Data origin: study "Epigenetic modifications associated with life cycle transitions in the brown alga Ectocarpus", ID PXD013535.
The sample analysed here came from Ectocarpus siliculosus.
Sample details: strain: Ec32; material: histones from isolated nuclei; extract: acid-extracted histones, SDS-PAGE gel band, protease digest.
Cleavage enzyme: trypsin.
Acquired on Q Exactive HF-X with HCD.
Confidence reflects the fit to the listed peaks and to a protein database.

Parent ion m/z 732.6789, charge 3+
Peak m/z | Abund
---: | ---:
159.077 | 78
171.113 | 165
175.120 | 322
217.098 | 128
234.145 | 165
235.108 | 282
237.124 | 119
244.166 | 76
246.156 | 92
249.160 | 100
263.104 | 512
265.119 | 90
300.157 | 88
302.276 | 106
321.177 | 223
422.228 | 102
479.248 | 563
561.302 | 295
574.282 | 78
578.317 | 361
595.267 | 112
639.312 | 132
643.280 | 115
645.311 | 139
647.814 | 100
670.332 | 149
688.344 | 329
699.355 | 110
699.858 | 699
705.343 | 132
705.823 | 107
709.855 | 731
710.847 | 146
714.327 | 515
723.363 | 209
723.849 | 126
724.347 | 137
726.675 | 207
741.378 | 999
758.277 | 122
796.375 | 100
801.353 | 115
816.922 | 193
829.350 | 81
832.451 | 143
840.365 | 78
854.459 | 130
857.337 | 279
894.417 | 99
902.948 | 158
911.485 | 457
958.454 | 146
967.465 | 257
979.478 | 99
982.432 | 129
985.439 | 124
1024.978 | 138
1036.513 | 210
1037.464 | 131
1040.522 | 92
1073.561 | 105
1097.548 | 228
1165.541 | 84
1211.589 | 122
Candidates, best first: {"FDEGDHGVKNGEGIYVGTSSK": 0.99}
Modified residues: none
Precursor error: +0.8 ppm
Bond coverage: 17 of 20
Source protein: NosD copper-binding protein (Esi_0395_0016, D7G073)
Position in protein: 220-240
Residues the ladder does not order: G4-D5, H6-G7, S20-K21
Fragment assignments: 741.38 y7, 479.25 y5, 263.10 b2, 911.49 y9, 578.32 y6, 235.11 a2, 857.34 b8, 967.47 y19^2, 1097.55 y11, 321.18 y3, 723.36 y7-18, 726.68 parent-18^3, 816.92 y16^2, 171.11 internal GI, 234.15 y2, 902.95 y18^2, 958.45 y19-18^2, 645.31 y19^3, 1024.98 y20^2, 724.35 y7-17, 854.46 y8, 985.44 b9, 758.28 b7, 1211.59 y12, 801.35 b15-17^2, 643.28 b12^2, 422.23 y4, 1040.52 y10, 300.16 internal EGI, 829.35 a8, 159.08 internal GT